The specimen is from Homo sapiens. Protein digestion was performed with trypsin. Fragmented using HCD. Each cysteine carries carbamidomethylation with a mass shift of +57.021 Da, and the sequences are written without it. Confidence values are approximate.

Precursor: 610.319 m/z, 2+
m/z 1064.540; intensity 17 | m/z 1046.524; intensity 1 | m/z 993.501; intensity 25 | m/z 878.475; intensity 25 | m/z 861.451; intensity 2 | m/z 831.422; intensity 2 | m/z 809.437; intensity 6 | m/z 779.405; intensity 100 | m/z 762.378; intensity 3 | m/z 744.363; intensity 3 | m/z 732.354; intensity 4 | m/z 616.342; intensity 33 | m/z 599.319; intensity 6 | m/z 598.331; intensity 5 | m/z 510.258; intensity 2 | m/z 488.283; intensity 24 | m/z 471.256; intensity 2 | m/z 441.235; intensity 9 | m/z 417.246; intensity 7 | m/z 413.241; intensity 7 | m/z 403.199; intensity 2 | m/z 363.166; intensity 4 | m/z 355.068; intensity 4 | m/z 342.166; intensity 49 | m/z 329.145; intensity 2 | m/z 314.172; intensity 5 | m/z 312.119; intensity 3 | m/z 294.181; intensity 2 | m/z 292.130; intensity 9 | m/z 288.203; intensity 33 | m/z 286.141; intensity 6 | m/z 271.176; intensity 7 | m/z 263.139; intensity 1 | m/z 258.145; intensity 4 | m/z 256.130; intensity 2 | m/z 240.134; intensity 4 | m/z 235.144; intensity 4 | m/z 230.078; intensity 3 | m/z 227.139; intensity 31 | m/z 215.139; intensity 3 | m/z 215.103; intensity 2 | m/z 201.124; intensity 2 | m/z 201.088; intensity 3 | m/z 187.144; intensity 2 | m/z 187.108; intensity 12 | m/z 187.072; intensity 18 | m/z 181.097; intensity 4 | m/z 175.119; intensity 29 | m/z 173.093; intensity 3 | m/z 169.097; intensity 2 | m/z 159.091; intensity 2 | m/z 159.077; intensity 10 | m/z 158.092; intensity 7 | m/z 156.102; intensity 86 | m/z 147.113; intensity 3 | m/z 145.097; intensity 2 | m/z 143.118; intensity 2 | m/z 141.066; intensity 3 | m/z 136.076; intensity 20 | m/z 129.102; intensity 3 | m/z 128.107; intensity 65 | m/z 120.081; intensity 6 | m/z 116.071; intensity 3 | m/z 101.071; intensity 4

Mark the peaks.
175.119 -> y1 +R, 288.203 -> y2 +L, 417.246 -> y3 +E, 488.283 -> y4 +A, 616.342 -> y5 +Q, 779.405 -> y6 +Y, 878.475 -> y7 +V, 993.501 -> y8 +D, 1064.540 -> y9 +A, 156.102 -> b1 +[+42.0106]-L, 227.139 -> b2 +A, 342.166 -> b3 +D, 441.235 -> b4 +V, 732.354 -> b6 +YQ, 158.092 -> y1-NH3, 271.176 -> y2-NH3, 471.256 -> y4-NH3, 598.331 -> y5-H2O, 599.319 -> y5-NH3, 762.378 -> y6-NH3, 861.451 -> y7-NH3, 1046.524 -> y9-H2O, 128.107 -> a1, 314.172 -> a3, 413.241 -> a4, 159.077 -> int(AD-CO), 173.093 -> int(AE-CO), 187.072 -> int(AD), 187.108 -> int(DV-CO), 201.088 -> int(AE), 215.103 -> int(DV), 235.144 -> int(VY-CO), 263.139 -> int(VY), 286.141 -> int(ADV), 292.130 -> int(YQ), 329.145 -> int(QAE), 363.166 -> int(YQA), 101.071 -> imm(Q), 136.076 -> imm(Y)

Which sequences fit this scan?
{"[+42.0106]-LADVYQAELR": "99%"}

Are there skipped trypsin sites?
No.

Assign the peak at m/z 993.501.
Ion: y8. m/z: 993.501. Corresponds to the last 8 residues (DVYQAELR), charge 1+.

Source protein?
Glial fibrillary acidic protein (GFAP, P14136), residues 112 to 121.